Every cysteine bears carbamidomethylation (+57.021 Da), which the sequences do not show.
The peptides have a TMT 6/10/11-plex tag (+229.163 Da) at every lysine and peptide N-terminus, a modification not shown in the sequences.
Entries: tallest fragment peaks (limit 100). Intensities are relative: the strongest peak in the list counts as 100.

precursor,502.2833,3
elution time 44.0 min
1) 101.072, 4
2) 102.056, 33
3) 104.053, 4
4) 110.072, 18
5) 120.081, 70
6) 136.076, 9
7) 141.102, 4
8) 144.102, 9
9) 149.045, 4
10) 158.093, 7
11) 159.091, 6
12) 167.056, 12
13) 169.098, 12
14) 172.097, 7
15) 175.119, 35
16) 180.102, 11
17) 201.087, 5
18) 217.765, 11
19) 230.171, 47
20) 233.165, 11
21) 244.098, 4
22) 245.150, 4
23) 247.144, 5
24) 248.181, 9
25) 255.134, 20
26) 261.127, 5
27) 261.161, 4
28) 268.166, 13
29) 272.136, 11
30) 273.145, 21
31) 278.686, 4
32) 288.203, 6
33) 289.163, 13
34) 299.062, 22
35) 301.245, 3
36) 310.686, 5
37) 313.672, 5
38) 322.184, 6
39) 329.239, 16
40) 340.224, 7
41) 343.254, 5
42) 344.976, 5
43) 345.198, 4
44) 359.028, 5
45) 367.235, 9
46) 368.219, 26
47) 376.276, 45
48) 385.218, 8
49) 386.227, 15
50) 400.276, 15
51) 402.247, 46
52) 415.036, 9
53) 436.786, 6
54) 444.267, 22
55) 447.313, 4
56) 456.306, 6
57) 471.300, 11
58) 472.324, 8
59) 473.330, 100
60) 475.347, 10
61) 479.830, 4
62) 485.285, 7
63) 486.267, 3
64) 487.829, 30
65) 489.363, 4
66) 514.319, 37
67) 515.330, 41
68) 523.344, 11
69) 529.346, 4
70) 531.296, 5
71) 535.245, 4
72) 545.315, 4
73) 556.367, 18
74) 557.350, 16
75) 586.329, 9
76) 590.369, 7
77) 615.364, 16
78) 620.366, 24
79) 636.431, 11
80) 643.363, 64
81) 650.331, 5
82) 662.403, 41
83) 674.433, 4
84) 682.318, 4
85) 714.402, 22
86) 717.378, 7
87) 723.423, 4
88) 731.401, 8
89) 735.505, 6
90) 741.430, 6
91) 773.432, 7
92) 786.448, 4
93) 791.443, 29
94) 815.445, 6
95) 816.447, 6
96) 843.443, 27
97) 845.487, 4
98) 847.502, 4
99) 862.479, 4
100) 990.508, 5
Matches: {"VANEAEFILNR": 0.99}
Modifications: only the fixed ones
Theoretical neutral mass: 1503.8248 Da
Explained intensity: 44%
Bonds covered: 10 of 10
Precursor neutral mass: 1503.828 Da
Peak identities: 175.12 (y1) | 289.16 (y2) | 402.25 (y3) | 515.33 (y4) | 662.40 (y5) | 791.44 (y6) | 862.48 (y7) | 329.24 (b1) | 400.28 (b2) | 514.32 (b3) | 643.36 (b4) | 714.40 (b5) | 843.44 (b6) | 990.51 (b7) | 158.09 (y1-NH3) | 272.14 (y2-NH3) | 385.22 (y3-NH3) | 773.43 (y6-H2O) | 301.25 (a1) | 615.36 (a4) | 815.45 (a6) | 102.06 (imm. E) | 120.08 (imm. F) | 230.17 (intact tag)
Probably co-isolated: EATWVVDVK (3+, m/z 502.30): 376.28 (y1) | 475.35 (y2) | 531.30 (b3) | 590.37 (y3) | 717.38 (b4) | 816.45 (b5)

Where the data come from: Biological source: Rattus norvegicus. Sample details: material: adenohypophysis; multiplexed conditions: negative control and GnRH (gonadorelin) treated. The sample was digested using trypsin. Spectra were recorded on Q Exactive HF using HCD fragmentation.